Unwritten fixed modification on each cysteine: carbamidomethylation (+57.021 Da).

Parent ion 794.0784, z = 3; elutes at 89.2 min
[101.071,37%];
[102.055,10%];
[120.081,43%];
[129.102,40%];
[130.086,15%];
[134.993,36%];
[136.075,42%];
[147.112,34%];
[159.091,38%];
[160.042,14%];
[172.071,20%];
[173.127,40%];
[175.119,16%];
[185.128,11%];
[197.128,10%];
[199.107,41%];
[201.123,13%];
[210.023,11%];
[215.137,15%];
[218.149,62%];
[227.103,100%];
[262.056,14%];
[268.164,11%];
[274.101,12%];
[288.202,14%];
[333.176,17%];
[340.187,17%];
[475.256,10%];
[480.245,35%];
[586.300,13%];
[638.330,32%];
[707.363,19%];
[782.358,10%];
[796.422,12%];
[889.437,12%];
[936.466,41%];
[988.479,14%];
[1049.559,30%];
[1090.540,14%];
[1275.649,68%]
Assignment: GSQ[+0.9840]QYRALTVPELTQQVFDAK
Conf.: 0.85
Formula: C105H166N28O35
Share of listed intensity explained: 73%
Stretches of unproven order: G1-Q3, Q4-V10, P11-E12, T14-Q15, Q16-V17
Fragment matches: imm. Q = 101.07, imm. E = 102.06, imm. F = 120.08, y1-H2O = 129.10, y1-NH3 = 130.09, imm. Y = 136.08, y1 = 147.11, internal AL = 185.13, internal VP = 197.13, internal PE-CO = 199.11, y2-NH3 = 201.12, internal LT = 215.14, y2 = 218.15, internal PE = 227.10, b3 = 274.10, y3 = 333.18, internal PEL = 340.19, y4 = 480.25, y11++ = 638.33, y6 = 707.36, y8 = 936.47, b9-H2O = 988.48, y9 = 1049.56, y11 = 1275.65

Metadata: The sample derives from Homo sapiens. The sample: material: colon tissue; method: LC-MS/MS, Q Exactive HF. The proteins had been digested by trypsin. Fragmentation used: HCD.